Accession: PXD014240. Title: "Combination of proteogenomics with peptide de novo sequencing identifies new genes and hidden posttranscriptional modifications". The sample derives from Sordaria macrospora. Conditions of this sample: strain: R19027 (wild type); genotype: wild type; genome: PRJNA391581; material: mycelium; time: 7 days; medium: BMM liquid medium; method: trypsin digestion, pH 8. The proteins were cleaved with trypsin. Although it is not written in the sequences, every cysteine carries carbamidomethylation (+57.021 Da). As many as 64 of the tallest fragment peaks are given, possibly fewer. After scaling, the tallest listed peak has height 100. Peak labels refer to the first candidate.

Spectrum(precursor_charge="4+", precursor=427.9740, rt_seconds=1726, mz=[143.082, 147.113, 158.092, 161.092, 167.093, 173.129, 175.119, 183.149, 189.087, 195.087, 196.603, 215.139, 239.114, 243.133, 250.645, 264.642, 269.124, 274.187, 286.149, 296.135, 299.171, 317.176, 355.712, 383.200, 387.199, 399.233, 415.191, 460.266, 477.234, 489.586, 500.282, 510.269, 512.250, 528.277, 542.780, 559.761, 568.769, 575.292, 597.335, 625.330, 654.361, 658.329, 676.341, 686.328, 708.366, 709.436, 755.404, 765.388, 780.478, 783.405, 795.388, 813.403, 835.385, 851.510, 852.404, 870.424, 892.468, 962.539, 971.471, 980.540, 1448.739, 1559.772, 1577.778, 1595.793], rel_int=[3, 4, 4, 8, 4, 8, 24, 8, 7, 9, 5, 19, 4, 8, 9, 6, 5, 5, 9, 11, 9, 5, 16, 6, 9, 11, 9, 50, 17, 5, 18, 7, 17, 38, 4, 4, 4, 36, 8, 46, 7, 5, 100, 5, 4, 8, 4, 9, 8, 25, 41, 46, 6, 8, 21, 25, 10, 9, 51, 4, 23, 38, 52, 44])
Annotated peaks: y1 +R 175.119, y2 +V 274.187, y3 +W 460.266, y4 +D 575.292, y5 +T 676.341, y6 +H 813.403, y7 +G 870.424, y8 +T 971.471, y9²⁺ +L 542.780, y12³⁺ +REP 489.586, y13 +E 1595.793, b2 +LE 243.133, b3 +R 399.233, b4 +E 528.277, b4²⁺ 264.642, b5 +P 625.330, y1-NH3 158.092, y5-H2O 658.329, y6-H2O 795.388, y7-H2O 852.404, y8-H2O²⁺ 477.234, y12-H2O 1448.739, y13-H2O 1577.778, b4-H2O 510.269, a2 215.139, a4 500.282, a5 597.335, int. GH-CO 167.093, int. GH 195.087, int. HT 239.114, int. ER 286.149, int. TGH 296.135, int. ERE 415.191, int. EREP 512.250
First choice: LEREPLTGHTDWVR
Posterior probability: 99%
Other candidates: n/a
Mass error: -1.4 ppm; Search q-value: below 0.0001; Neutral mass: 1707.867 Da